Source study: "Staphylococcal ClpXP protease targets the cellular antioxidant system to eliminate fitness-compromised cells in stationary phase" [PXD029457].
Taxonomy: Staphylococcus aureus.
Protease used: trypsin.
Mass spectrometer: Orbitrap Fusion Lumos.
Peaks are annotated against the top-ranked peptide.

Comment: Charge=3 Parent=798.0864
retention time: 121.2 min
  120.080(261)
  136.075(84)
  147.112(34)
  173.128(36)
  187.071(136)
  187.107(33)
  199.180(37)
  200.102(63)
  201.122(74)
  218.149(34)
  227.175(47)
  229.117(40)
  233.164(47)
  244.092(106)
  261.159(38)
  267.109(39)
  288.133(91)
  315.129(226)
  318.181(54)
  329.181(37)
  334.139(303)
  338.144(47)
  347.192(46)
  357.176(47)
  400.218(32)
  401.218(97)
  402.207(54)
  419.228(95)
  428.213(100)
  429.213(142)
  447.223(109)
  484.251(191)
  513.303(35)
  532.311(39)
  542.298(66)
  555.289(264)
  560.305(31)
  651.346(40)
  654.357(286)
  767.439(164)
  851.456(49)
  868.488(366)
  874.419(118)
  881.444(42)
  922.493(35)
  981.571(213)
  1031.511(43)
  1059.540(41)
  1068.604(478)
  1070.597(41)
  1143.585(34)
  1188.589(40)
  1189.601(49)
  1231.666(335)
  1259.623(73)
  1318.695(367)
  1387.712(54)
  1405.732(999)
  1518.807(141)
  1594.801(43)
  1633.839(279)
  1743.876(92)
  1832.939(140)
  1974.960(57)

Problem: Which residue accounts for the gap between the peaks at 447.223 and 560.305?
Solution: Subtraction gives 113.082, which matches the residue mass of leucine or isoleucine (L/I) (113.084).

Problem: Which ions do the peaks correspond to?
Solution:
mz,ion
120.080,F immonium
136.075,Y immonium
147.112,y1
187.071,b2
199.180,int LL-CO
200.102,int AQ
201.122,y2-NH3
218.149,y2
227.175,int LL
229.117,int DI
233.164,int FL-CO
244.092,int QD
261.159,int FL
267.109,int HE
315.129,int AQD
318.181,int GFL
329.181,y3-H2O
334.139,b3
338.144,int AHE
347.192,y3
357.176,int QDI
419.228,a4
428.213,int LAQD
429.213,b4-H2O
447.223,b4
484.251,y4
532.311,a5
542.298,b5-H2O
555.289,y5
560.305,b5
651.346,y12-NH3++
654.357,y6
767.439,y7
851.456,y8-NH3
868.488,y8
874.419,b8
881.444,y16++
981.571,y9
1068.604,y10
1231.666,y11
1318.695,y12
1387.712,y13-H2O
1405.732,y13
1518.807,y14
1633.839,y15
1743.876,y16-H2O
1832.939,y17

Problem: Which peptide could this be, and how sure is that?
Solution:
- EGFLLAQDISSYSLTIVAHEAK (99%)